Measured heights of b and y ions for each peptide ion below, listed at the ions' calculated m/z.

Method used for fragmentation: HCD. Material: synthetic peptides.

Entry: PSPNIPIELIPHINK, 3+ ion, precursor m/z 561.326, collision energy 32
147.113, 72.9 "y1"
185.092, 16.6 "b2"
256.153, 2.7 "y4^2"
261.156, 21.4 "y2"
282.145, 2.5 "b3"
304.679, 26.4 "y5^2"
361.221, 0.9 "y6^2"
374.240, 11.0 "y3"
396.188, 19.9 "b4"
509.272, 58.6 "b5"
511.299, 16.1 "y4"
587.353, 8.2 "y10^2"
606.325, 13.4 "b6"
608.352, 100.0 "y5"
719.409, 9.2 "b7"
721.436, 15.8 "y6"
768.433, 16.9 "b14^2"
834.520, 2.8 "y7"
848.451, 21.3 "b8"
961.535, 7.3 "b9"
963.562, 18.9 "y8"
1076.646, 8.0 "y9"
1173.699, 15.9 "y10"

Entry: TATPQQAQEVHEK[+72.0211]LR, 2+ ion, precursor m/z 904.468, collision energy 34
173.092, 36.0 "b2"
175.119, 100.0 "y1"
288.203, 19.4 "y2"
617.362, 22.4 "y4"
754.421, 27.9 "y5"
767.902, 51.7 "y12^2"
818.426, 25.6 "y13^2"
1110.590, 37.2 "y8"
1181.627, 57.3 "y9"
1309.686, 27.6 "y10"
1534.797, 33.4 "y12"

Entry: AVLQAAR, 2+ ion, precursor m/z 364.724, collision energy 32
171.113, 40.4 "b2"
175.119, 20.8 "y1"
223.130, 2.6 "y4^2"
246.156, 6.0 "y2"
279.672, 12.3 "y5^2"
284.197, 4.0 "b3"
317.193, 32.8 "y3"
329.206, 2.7 "y6^2"
412.255, 0.5 "b4"
445.252, 52.1 "y4"
483.293, 0.4 "b5"
554.330, 0.3 "b6"
558.336, 100.0 "y5"
657.404, 2.7 "y6"

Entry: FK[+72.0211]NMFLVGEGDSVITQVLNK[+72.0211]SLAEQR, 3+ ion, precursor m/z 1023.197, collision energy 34
175.119, 32.0 "y1"
303.178, 55.6 "y2"
348.192, 34.0 "b2"
432.220, 43.8 "y3"
452.248, 6.5 "y7^2"
462.235, 35.8 "b3"
503.257, 54.8 "y4"
593.275, 16.7 "b4"
616.341, 33.3 "y5"
703.373, 83.9 "y6"
740.344, 18.0 "b5"
853.428, 22.4 "b6"
903.489, 48.8 "y7"
952.496, 16.9 "b7"
1009.518, 7.1 "b8"
1017.532, 70.7 "y8"
1130.616, 100.0 "y9"
1229.685, 48.4 "y10"
1357.743, 25.6 "y11"
1458.791, 64.2 "y12"
1571.875, 25.7 "y13"

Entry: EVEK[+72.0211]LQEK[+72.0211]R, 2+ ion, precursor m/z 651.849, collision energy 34
175.119, 85.4 "y1"
229.118, 39.3 "b2"
373.214, 6.5 "y5^2"
375.235, 31.4 "y2"
464.735, 43.0 "b7^2"
504.278, 46.0 "y3"
558.277, 5.9 "b4"
564.793, 6.0 "b8^2"
587.327, 3.9 "y8^2"
632.336, 91.9 "y4"
745.420, 100.0 "y5"
928.462, 63.1 "b7"
945.536, 38.6 "y6"
1074.579, 60.6 "y7"

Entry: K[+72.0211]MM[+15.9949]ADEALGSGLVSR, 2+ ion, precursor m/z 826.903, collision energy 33
175.119, 32.2 "y1"
262.151, 23.3 "y2"
332.164, 44.0 "b2"
361.219, 15.7 "y3"
479.199, 33.1 "b3"
518.228, 5.6 "b9^2"
531.325, 17.3 "y5"
618.357, 20.3 "y6"
665.263, 5.5 "b5"
675.378, 100.0 "y7"
788.462, 56.4 "y8"
859.500, 60.0 "y9"
988.542, 61.7 "y10"
1103.569, 73.8 "y11"
1174.606, 93.5 "y12"
1321.642, 28.0 "y13"
1452.682, 8.7 "y14"

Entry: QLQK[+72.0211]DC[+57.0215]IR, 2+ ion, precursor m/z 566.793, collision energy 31
175.119, 100.0 "y1"
242.150, 22.5 "b2"
288.203, 10.5 "y2"
685.352, 0.9 "b5"
763.377, 5.1 "y5"
958.466, 2.9 "b7"
1004.519, 5.8 "y7"

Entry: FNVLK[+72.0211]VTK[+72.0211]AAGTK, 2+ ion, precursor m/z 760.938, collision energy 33
147.113, 17.9 "y1"
248.160, 3.5 "y2"
262.119, 100.0 "b2"
305.182, 11.3 "y3"
361.187, 38.6 "b3"
376.219, 14.4 "y4"
447.256, 15.1 "y5"
474.271, 7.0 "b4"
524.306, 2.9 "y9^2"
580.848, 2.5 "y10^2"
647.372, 12.2 "y6"
674.387, 4.0 "b5"
748.420, 41.8 "y7"
847.488, 65.0 "y8"
1047.604, 54.8 "y9"
1160.688, 40.7 "y10"
1259.757, 9.7 "y11"

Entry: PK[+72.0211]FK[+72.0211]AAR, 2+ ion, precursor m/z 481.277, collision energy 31
175.119, 22.8 "y1"
246.156, 4.5 "y2"
298.176, 41.0 "b2"
317.193, 12.1 "y3"
323.184, 2.7 "b4^2"
332.692, 1.5 "y5^2"
394.221, 0.9 "b6^2"
432.751, 9.3 "y6^2"
445.245, 9.9 "b3"
517.309, 20.0 "y4"
645.361, 2.6 "b4"
664.378, 100.0 "y5"
716.398, 4.2 "b5"
787.435, 1.1 "b6"
864.494, 52.7 "y6"

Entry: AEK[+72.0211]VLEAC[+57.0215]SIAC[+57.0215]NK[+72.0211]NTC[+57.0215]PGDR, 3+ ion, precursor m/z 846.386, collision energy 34
175.119, 51.1 "y1"
201.087, 9.7 "b2"
290.146, 8.0 "y2"
347.167, 6.7 "y3"
401.203, 60.4 "b3"
444.220, 100.0 "y4"
500.271, 26.9 "b4"
613.356, 12.8 "b5"
742.398, 19.3 "b6"
813.435, 11.8 "b7"